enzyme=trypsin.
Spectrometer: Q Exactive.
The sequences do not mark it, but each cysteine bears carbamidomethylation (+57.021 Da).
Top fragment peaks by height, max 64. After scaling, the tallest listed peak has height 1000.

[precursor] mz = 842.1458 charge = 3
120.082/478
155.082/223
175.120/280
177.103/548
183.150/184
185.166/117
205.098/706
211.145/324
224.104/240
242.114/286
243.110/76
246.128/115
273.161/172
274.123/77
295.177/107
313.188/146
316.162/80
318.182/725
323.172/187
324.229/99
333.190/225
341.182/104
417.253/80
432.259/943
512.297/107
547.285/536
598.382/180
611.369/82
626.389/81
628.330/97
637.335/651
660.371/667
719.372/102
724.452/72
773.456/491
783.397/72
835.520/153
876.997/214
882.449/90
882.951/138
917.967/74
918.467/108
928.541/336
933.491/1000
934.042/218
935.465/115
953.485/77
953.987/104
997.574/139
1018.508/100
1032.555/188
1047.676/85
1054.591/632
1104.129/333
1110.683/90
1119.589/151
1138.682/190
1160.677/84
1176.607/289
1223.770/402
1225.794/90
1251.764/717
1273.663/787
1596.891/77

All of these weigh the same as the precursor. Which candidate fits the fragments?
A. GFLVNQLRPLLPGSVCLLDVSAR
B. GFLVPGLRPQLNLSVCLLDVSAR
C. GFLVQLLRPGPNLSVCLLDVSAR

(A)
Matched fragment ions of the b and y series: 25 for A, 15 for B and 15 for C.

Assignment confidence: 99%
Assigned peaks: 120.082 is immonium F, 155.082 is internal-PG, 175.120 is y(1), 177.103 is a(2), 183.150 is internal-PL-CO, 205.098 is b(2), 211.145 is internal-PL, 224.104 is internal-PGS-H2O, 242.114 is internal-PGS, 243.110 is internal-NQ, 246.128 is internal-CL-CO, 274.123 is internal-CL, 316.162 is y(3)-NH3, 318.182 is b(3), 324.229 is internal-PLL, 333.190 is y(3), 341.182 is internal-PGSV, 417.253 is b(4), 432.259 is y(4), 512.297 is internal-NQLR, 547.285 is y(5), 626.389 is b(11)++, 628.330 is y(12)-H2O++, 637.335 is y(12)++, 660.371 is y(6), 773.456 is y(7), 876.997 is y(16)++, 928.541 is b(8), 933.491 is y(8), 997.574 is y(18)++, 1032.555 is y(9), 1054.591 is y(19)++, 1104.129 is y(20)++, 1110.683 is a(10), 1119.589 is y(10), 1138.682 is b(10), 1160.677 is y(21)++, 1176.607 is y(11), 1223.770 is a(11), 1251.764 is b(11), 1273.663 is y(12), 1596.891 is y(15)